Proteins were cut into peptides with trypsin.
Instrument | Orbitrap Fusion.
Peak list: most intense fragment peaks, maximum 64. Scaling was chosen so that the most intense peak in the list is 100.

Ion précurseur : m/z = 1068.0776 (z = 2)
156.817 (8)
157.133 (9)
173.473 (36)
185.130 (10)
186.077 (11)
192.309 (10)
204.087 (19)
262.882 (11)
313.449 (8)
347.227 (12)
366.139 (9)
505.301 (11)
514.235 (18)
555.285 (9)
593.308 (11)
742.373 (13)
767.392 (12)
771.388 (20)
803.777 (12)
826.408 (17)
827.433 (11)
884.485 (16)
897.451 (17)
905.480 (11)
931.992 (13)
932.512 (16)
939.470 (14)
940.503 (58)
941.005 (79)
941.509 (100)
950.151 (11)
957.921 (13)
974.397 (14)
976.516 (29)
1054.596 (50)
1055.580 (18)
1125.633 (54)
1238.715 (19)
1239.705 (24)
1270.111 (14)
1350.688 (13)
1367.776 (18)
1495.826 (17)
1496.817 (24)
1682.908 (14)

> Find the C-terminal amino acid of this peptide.
K = lysine.

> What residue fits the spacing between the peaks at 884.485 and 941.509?
The two peaks differ by 57.024; this matches glycine (G), residue mass 57.021.

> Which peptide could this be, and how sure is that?
ALAPTWEQLALGLEHSATVK
Conf.: confident, 99%

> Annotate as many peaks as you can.
941.509 -> y9; 941.005 -> y17 2+ isotope; 940.503 -> y17 2+; 1125.633 -> y11; 1054.596 -> y10; 1496.817 -> y14 isotope; 1238.715 -> y12; 514.235 -> PTWE internal; 897.451 -> b8; 1495.826 -> y14; 884.485 -> y8; 931.992 -> y17-NH3 2+; 347.227 -> y3; 505.301 -> y5; 185.130 -> b2; 157.133 -> a2